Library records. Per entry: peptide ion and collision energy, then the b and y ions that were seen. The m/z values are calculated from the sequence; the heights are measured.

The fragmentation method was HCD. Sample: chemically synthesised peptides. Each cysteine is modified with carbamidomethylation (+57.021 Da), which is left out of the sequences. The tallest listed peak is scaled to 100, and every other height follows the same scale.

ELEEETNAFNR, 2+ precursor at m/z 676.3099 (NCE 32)
ion at 175.1190, 23 y1; ion at 243.1339, 56 b2; ion at 289.1619, 41 y2; ion at 311.1588, 1 y5^2; ion at 361.6826, 1 y6^2;
ion at 372.1765, 16 b3; ion at 436.2303, 59 y3; ion at 490.7253, 1 y8^2; ion at 501.2191, 5 b4; ion at 507.2674, 51 y4;
ion at 621.3104, 58 y5; ion at 630.2617, 1 b5; ion at 722.3580, 100 y6; ion at 731.3094, 1 b6; ion at 851.4006, 72 y7;
ion at 916.3894, 1 b8; ion at 980.4432, 71 y8; ion at 1063.4579, 1 b9; ion at 1109.4858, 61 y9; ion at 1222.5698, 1 y10

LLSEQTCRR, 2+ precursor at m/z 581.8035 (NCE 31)
ion at 175.1190, 63 y1; ion at 227.1754, 78 b2; ion at 296.6528, 3 y4^2; ion at 314.2074, 16 b3; ion at 331.2201, 7 y2;
ion at 360.6821, 100 y5^2; ion at 425.2034, 7 y6^2; ion at 443.2500, 4 b4; ion at 468.7194, 56 y7^2; ion at 491.2507, 5 y3;
ion at 525.2615, 50 y8^2; ion at 571.3086, 5 b5; ion at 592.2984, 9 y4; ion at 720.3570, 6 y5; ion at 832.3869, 27 b7;
ion at 849.3995, 5 y6; ion at 936.4316, 18 y7; ion at 988.4880, 30 b8

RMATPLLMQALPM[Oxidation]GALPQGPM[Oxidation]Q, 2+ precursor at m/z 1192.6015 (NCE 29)
ion at 147.0764, 1 y1; ion at 288.1489, 1 b2; ion at 294.1118, 3 y2; ion at 359.1860, 1 b3; ion at 391.1646, 17 y3;
ion at 448.1860, 24 y4; ion at 460.2337, 6 b4; ion at 557.2864, 1 b5; ion at 576.2446, 2 y5; ion at 670.3705, 4 b6;
ion at 673.2974, 100 y6; ion at 783.4545, 5 b7; ion at 786.3815, 9 y7; ion at 799.9144, 1 b15^2; ion at 857.4186, 1 y8;
ion at 914.4951, 6 b8; ion at 997.5228, 1 b19^2; ion at 1042.5536, 5 b9; ion at 1061.4755, 1 y10; ion at 1113.5907, 7 b10;
ion at 1119.5669, 1 b21^2; ion at 1158.5282, 27 y11; ion at 1226.6748, 53 b11; ion at 1271.6123, 3 y12; ion at 1323.7275, 1 b12;
ion at 1342.6494, 1 y13; ion at 1470.7629, 3 b13; ion at 1527.7844, 1 b14; ion at 1598.8215, 5 b15; ion at 1601.7484, 1 y15;
ion at 1711.9056, 45 b16; ion at 1924.9694, 1 y18; ion at 1937.0170, 7 b18; ion at 1994.0385, 4 b19

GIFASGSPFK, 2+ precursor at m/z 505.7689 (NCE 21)
ion at 147.1128, 5 y1; ion at 171.1128, 43 b2; ion at 318.1812, 37 b3; ion at 389.2183, 16 b4; ion at 391.2340, 5 y3;
ion at 420.7162, 91 y8^2; ion at 476.2504, 6 b5; ion at 478.2660, 5 y4; ion at 535.2875, 29 y5; ion at 622.3195, 73 y6;
ion at 693.3566, 60 y7; ion at 840.4250, 100 y8

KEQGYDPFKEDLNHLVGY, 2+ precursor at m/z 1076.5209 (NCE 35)
ion at 182.0812, 3 y1; ion at 239.1026, 6 y2; ion at 258.1448, 11 b2; ion at 338.1711, 2 y3; ion at 386.2034, 16 b3;
ion at 443.2249, 5 b4; ion at 451.2551, 2 y4; ion at 588.3140, 13 y5; ion at 594.3064, 1 y10^2; ion at 606.2882, 16 b5;
ion at 669.3041, 2 b11^2; ion at 702.3569, 5 y6; ion at 716.3670, 2 y12^2; ion at 721.3151, 100 b6; ion at 725.8461, 1 b12^2;
ion at 782.8676, 2 b13^2; ion at 815.4410, 4 y7; ion at 818.3679, 1 b7; ion at 851.3970, 41 b14^2; ion at 907.9390, 46 b15^2;
ion at 930.4680, 3 y8; ion at 957.4733, 23 b16^2; ion at 965.4363, 6 b8; ion at 985.9839, 5 b17^2; ion at 1059.5105, 4 y9;
ion at 1093.5312, 3 b9; ion at 1187.6055, 2 y10; ion at 1222.5739, 2 b10; ion at 1337.6008, 3 b11; ion at 1431.7267, 3 y12